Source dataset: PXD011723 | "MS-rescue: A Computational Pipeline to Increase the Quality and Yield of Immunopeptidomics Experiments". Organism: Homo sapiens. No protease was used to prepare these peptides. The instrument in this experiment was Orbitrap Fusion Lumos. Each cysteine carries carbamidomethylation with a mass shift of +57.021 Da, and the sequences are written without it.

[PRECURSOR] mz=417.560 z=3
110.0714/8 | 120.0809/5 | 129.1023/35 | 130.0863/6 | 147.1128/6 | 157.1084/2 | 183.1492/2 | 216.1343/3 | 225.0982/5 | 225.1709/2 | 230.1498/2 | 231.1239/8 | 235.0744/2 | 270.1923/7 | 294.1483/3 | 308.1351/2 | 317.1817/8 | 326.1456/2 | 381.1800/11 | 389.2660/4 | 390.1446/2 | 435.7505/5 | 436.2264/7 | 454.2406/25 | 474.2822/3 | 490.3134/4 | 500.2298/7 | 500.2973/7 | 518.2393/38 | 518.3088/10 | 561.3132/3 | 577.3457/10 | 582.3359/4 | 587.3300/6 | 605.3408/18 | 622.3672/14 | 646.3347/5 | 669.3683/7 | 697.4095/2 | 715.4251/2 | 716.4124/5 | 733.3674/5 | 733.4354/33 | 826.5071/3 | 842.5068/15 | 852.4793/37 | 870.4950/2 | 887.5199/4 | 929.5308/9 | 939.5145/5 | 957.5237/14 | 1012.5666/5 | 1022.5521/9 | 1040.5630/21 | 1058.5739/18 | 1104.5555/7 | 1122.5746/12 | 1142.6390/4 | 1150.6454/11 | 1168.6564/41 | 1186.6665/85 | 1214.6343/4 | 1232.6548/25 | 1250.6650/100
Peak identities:
  110.0714 imm. H
  120.0809 imm. F
  129.1023 y1-H2O
  130.0863 y1-NH3
  147.1128 y1
  230.1498 y2-CH4SO
  270.1923 b2
  294.1483 y2
  317.1817 y3-CH4SO
  381.1800 y3
  389.2660 a3
  435.7505 b7++
  454.2406 y4-CH4SO
  490.3134 a4
  500.2298 y4-H2O
  500.2973 b4-H2O
  518.2393 y4
  518.3088 b4
  577.3457 a5
  582.3359 y5-CH4SO
  587.3300 b5-H2O
  605.3408 b5
  646.3347 y5
  669.3683 y6-CH4SO
  715.4251 b6-H2O
  716.4124 b6-NH3
  733.3674 y6
  733.4354 b6
  852.4793 b7-H2O
  870.4950 b7
  929.5308 a8
  939.5145 b8-H2O
  957.5237 b8
  1040.5630 b9-CH4SO
  1104.5555 b9
  1250.6650 precursor
Suggested sequence: RLFTSKHSM[Oxidation]K
Confidence: near certain
Modified residues: oxidation on M9 | Elemental formula: C54H91N17O15S | Calculated mass: 1249.6601 Da | Bond coverage: 7 of 9 | Protein match: Zinc finger protein ZXDC (ZXDC, Q2QGD7) | Species: Homo sapiens | Measured neutral mass: 1249.658 Da | Stretches of unproven order: R1-L2, F3-T4